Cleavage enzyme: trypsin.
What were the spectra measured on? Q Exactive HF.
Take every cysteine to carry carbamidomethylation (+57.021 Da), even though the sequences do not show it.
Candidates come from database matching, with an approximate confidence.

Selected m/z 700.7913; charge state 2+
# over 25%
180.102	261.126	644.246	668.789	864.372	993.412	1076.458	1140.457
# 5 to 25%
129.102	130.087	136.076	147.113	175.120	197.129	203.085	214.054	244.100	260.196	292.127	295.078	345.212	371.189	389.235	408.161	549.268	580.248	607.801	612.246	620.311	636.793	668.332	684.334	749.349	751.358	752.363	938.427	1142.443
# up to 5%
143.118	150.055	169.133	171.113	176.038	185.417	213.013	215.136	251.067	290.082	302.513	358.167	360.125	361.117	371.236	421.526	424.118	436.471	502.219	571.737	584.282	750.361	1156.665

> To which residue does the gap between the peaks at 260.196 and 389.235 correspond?
The separation is 129.039, consistent with glutamate (E) at residue mass 129.043.

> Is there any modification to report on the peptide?
Yes, this peptide has oxidation on M2 and oxidation on M3.

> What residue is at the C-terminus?
Lysine, symbol K.

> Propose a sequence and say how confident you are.
IM(ox)M(ox)EDEACELK
Chance of being right: 99%

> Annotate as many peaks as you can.
y1 (147.113) | y2 (260.196) | y3 (389.235) | y4 (549.268) | y5 (620.311) | y6 (749.349) | y7 (864.372) | y8 (993.412) | y9 (1140.457) | y10 2+ (644.246) | b2 (261.126) | b3 (408.161) | y1-H2O (129.102) | y1-NH3 (130.087) | y9-CH4SO (1076.458) | y10-CH4SO 2+ (612.246) | b2-CH4SO (197.129) | precursor-CH4SO 2+ (668.789) | internal EAC (361.117) | internal M(ox)M(ox)E (424.118)

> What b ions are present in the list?
b2 and b3.

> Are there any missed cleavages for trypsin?
No site was missed.

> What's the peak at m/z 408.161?
m/z 408.161 corresponds to b3, i.e. the first 3 residues (IMM), charge 1+.

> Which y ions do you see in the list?
y1, y2, y3, y4, y5, y6, y7, y8, y9 and y10.